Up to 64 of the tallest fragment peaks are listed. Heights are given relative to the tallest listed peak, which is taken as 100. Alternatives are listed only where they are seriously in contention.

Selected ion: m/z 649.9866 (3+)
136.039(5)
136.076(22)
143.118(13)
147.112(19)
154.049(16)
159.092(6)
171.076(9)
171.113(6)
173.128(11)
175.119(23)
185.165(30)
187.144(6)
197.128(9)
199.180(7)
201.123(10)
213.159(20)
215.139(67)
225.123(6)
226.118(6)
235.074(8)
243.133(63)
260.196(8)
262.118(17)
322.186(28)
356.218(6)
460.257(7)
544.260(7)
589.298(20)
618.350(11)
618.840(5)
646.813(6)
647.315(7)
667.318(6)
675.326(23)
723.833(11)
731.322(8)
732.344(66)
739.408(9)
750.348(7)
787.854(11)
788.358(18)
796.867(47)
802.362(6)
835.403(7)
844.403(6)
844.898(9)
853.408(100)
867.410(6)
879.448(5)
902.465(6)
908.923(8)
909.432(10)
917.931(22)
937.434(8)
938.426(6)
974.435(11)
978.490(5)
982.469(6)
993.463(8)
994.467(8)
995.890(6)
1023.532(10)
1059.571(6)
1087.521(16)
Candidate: LELENGDEEERFAAVAR
Est. probability: 99%
Alternative assignments: none
Mods: none
Elemental formula: C82H130N24O31
Precursor mass error: +2.4 ppm
Matched intensity: 59%
Bonds covered: 11 of 16
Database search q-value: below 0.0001
Matched peaks:
m/z 175.119: y1 +R
m/z 460.257: y8++
m/z 589.298: y10++ +EE
m/z 646.813: y11++ +D
m/z 675.326: y12++ +G
m/z 732.344: y13++ +N
m/z 796.867: y14++ +E
m/z 853.408: y15++ +L
m/z 917.931: y16++ +E
m/z 243.133: b2 +LE
m/z 356.218: b3 +L
m/z 731.322: b12++
m/z 802.362: b14++ +AA
m/z 723.833: y13-NH3++
m/z 787.854: y14-H2O++
m/z 788.358: y14-NH3++
m/z 844.403: y15-H2O++
m/z 844.898: y15-NH3++
m/z 908.923: y16-H2O++
m/z 225.123: b2-H2O
m/z 215.139: a2
m/z 143.118: internal-AV-CO
m/z 171.113: internal-AV
m/z 647.315: y11++ M+1
m/z 909.432: y16-H2O++ M+1

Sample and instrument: The sample comes from Nasonia vitripennis. The peptides come from proteins digested with trypsin. These spectra were measured on Q Exactive HF.